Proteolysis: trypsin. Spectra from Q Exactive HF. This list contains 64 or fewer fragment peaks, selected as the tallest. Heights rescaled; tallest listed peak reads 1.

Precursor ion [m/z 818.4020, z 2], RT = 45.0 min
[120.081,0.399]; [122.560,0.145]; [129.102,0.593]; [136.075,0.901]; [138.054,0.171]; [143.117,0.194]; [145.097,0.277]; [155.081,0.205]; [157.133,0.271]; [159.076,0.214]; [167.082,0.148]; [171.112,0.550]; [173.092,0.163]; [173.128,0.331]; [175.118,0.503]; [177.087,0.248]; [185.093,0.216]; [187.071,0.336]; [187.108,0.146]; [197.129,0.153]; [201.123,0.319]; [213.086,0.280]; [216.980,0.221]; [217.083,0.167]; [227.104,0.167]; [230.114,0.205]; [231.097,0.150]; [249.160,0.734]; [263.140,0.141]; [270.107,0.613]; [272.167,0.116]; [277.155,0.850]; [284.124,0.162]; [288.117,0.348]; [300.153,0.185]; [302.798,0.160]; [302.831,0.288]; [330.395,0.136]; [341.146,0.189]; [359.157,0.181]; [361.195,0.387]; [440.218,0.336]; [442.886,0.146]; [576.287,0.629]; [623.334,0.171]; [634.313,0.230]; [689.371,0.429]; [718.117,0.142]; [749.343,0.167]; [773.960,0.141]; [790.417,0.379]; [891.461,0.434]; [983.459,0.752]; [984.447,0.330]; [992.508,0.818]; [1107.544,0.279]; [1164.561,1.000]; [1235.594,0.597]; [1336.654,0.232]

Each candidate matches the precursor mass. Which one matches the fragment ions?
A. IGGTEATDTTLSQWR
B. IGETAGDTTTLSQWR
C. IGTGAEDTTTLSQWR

IGETAGDTTTLSQWR (B). Matches among the b and y ions: 8 for A, 13 for B and 9 for C.

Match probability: 99%
Peaks accounted for: 175.118 y1 | 361.195 y2 | 576.287 y4 | 689.371 y5 | 790.417 y6 | 891.461 y7 | 992.508 y8 | 1107.544 y9 | 1164.561 y10 | 1235.594 y11 | 1336.654 y12 | 171.112 b2 | 300.153 b3 | 143.117 a2 | 230.114 internal-TAG | 270.107 internal-GET-H2O | 288.117 internal-GET | 359.157 internal-GETA